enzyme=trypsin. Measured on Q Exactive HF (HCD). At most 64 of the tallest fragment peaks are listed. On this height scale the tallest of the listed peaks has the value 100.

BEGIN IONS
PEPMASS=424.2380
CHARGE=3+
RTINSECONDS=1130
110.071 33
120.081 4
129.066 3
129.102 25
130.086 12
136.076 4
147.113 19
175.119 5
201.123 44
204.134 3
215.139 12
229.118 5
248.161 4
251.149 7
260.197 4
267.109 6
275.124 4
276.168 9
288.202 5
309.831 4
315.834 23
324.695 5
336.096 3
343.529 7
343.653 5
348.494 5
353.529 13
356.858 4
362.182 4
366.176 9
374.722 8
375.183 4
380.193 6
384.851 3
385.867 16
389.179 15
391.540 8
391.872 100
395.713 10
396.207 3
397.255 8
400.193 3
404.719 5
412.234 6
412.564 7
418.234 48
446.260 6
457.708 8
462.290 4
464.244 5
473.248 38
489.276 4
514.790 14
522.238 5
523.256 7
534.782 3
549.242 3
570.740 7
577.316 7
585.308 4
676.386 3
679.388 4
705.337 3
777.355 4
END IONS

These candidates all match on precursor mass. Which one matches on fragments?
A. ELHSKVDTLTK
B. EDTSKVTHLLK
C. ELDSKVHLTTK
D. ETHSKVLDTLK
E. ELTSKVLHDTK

A fits best. Totals of matched b and y ions: 8 for A, 2 for B, 4 for C, 2 for D and 3 for E.

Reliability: secure, 99%
What each peak is: 110.071 [imm. H]; 129.102 [y1-H2O]; 130.086 [y1-NH3]; 147.113 [y1]; 215.139 [a2]; 248.161 [y2]; 343.529 [y9+++]; 362.182 [b3-H2O]; 380.193 [b3]; 396.207 [b7-H2O++]; 418.234 [parent-H2O+++]; 446.260 [y8++]; 462.290 [y4]; 514.790 [y9++]; 577.316 [y5]; 676.386 [y6]